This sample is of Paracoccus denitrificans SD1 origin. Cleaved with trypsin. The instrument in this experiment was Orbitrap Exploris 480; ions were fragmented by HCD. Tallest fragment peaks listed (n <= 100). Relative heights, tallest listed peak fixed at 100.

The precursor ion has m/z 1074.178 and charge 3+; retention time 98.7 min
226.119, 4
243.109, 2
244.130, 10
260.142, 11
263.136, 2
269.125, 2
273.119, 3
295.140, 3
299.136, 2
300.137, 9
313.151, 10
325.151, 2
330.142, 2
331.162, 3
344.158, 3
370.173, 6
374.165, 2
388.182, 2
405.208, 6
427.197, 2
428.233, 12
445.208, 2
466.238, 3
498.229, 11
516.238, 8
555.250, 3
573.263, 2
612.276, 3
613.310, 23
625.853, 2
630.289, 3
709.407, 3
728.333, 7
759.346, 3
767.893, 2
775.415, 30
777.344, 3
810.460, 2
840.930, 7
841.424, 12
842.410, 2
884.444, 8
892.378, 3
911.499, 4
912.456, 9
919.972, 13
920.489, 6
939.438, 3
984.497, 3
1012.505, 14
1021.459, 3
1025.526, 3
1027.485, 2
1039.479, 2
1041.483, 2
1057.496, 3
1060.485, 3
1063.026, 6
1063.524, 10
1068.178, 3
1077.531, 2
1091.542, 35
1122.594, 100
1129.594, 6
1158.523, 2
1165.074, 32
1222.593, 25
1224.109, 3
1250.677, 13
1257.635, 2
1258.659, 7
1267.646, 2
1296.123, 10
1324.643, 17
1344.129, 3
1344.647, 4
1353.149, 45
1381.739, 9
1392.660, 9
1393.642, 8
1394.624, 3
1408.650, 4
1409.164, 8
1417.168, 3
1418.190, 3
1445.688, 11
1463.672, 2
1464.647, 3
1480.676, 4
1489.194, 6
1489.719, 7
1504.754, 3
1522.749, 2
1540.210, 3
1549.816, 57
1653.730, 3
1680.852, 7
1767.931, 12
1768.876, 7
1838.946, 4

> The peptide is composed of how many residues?
It has 32 residues.

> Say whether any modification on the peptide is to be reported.
The answer is no.

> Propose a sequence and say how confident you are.
AATSGQGGFDFGTGQASMPAMKPLALDFSGFR [99%]

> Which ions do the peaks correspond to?
1122.59 [y10+], 1549.82 [y14+], 1353.15 [y26++], 1091.54 [y21++], 1165.07 [y22++], 775.42 [y14++], 1222.59 [y23++], 613.31 [y5+], 1324.64 [y25++], 1012.51 [y19++], 919.97 [y17++], 1250.68 [y11+], 428.23 [int. PAMK], 841.42 [y7+], 260.14 [int. MK], 498.23 [b6-H2O+], 1445.69 [y28++], 1063.52 [y20++ iso1], 1296.12 [y24++], 313.15 [b4-H2O+], 244.13 [b3+], 1381.74 [y12+], 300.14 [int. MPA], 912.46 [y8+], 1409.16 [y27-NH3++ iso1], 884.44 [y16++], 516.24 [b6+], 728.33 [y6+], 1680.85 [y15+], 840.93 [y15++], 1063.03 [y20++], 1489.19 [y29++], 370.17 [b5-H2O+], 226.12 [b3-H2O+], 1344.65 [y26-NH3++], 1838.95 [y17+], 1408.65 [y27-NH3++], 1480.68 [y29-NH3++], 1417.17 [y27++], 892.38 [b10+], 759.35 [b9-H2O+], 612.28 [b8-H2O+], 344.16 [int. GTGQ], 1068.18 [prec-H2O+++], 466.24 [y4+], 555.25 [b7-H2O+], 630.29 [b8+], 273.12 [int. SGQ], 1025.53 [y9+], 331.16 [b4+], 1344.13 [y26-H2O++], 777.34 [b9+], 388.18 [b5+], 330.14 [int. SGQG], 243.11 [int. GQG], 374.17 [int. TSGQ], 625.85 [y11++], 573.26 [b7+]

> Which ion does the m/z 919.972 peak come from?
m/z 919.972 corresponds to y17++, i.e. the last 17 residues (ASMPAMKPLALDFSGFR), charge 2+.

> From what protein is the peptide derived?
site-specific DNA-methyltransferase (adenine-specific) (Pden_1525, A1B281), residues 613 to 644.

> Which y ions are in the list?
y4, y5, y6, y7, y8, y9, y10, y11, y12, y14, y15, y16, y17, y19, y20, y21, y22, y23, y24, y25, y26, y27, y28 and y29.